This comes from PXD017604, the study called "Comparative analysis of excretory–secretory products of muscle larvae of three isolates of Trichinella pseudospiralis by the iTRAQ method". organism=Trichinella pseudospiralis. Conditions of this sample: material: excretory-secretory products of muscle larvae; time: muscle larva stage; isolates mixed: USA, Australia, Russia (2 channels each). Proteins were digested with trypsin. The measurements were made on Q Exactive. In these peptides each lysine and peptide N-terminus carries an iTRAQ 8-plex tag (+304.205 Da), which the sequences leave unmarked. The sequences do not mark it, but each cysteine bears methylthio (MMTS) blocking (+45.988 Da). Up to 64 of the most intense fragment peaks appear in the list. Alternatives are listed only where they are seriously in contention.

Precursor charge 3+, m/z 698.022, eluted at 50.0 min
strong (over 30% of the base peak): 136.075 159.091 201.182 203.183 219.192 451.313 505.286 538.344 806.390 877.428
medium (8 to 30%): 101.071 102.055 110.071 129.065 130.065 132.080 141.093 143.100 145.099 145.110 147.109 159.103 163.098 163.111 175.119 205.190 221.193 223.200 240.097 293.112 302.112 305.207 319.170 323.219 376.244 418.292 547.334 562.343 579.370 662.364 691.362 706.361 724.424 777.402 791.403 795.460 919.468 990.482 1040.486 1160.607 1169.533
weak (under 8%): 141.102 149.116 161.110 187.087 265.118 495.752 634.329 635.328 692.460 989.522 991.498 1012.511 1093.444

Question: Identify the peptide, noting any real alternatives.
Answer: AEWDAYEQAWSK
Conf.: confident, 99%

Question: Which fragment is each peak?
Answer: 136.075 [immonium Y], 159.091 [immonium W], 451.313 [y1], 538.344 [y2], 877.428 [b5], 806.390 [b4], 505.286 [b2], 305.207 [whole tag], 101.071 [immonium Q], 724.424 [y3], 376.244 [b1], 102.055 [immonium E], 1040.486 [b6], 1169.533 [b7], 795.460 [y4], 293.112 [internal YE], 691.362 [b3], 302.112 [internal WD], 265.118 [internal YE-28]

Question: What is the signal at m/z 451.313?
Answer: m/z 451.313 is assigned as y1, that is, the last residue (K), charge 1+.

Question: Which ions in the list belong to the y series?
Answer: y1, y2, y3 and y4.